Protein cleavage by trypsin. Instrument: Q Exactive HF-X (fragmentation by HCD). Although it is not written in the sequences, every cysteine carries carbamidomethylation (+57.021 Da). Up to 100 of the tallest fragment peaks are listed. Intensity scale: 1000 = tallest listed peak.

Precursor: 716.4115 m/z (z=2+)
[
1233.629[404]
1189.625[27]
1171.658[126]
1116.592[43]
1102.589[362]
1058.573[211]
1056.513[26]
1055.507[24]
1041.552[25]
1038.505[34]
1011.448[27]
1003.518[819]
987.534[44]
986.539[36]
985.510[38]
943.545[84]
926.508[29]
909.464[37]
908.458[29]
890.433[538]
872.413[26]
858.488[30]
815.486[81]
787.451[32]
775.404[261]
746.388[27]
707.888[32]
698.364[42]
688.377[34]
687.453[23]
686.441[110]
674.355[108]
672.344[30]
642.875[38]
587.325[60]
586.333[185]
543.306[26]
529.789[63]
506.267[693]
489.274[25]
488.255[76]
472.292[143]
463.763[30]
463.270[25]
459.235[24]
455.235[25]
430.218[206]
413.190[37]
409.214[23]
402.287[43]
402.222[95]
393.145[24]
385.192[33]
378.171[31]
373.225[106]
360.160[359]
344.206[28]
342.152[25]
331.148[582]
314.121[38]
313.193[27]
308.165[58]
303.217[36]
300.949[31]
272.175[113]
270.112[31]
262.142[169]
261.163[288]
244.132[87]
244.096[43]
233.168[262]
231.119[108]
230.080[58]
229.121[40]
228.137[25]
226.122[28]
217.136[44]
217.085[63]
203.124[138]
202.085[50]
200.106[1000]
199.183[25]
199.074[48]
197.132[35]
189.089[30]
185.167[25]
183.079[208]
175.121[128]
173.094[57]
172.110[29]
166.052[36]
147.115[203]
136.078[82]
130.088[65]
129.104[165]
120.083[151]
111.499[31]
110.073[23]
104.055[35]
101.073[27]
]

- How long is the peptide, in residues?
  Length: 12 residues.

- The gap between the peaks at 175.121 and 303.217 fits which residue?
  Gap 128.096: lysine (K), residue mass 128.095.

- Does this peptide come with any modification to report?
  None.

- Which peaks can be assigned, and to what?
  imm. Q (101.073) | imm. F (120.083) | y1 (175.121) | a2 (233.168) | b2 (261.163) | y2 (303.217) | y3 (402.287) | y8-H2O++ (463.270) | y8-NH3++ (463.763) | b4 (489.274) | y9++ (529.789) | y10++ (586.333) | y11++ (642.875) | y6 (686.441) | b6 (746.388) | y7 (815.486) | y8 (943.545) | y9-NH3 (1041.552) | y9 (1058.573) | y10 (1171.658)

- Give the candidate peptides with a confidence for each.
  1. FLIDQEGNIVKR	0.99

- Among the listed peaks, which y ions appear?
  y1, y2, y3, y6, y7, y8, y9, y10 and y11.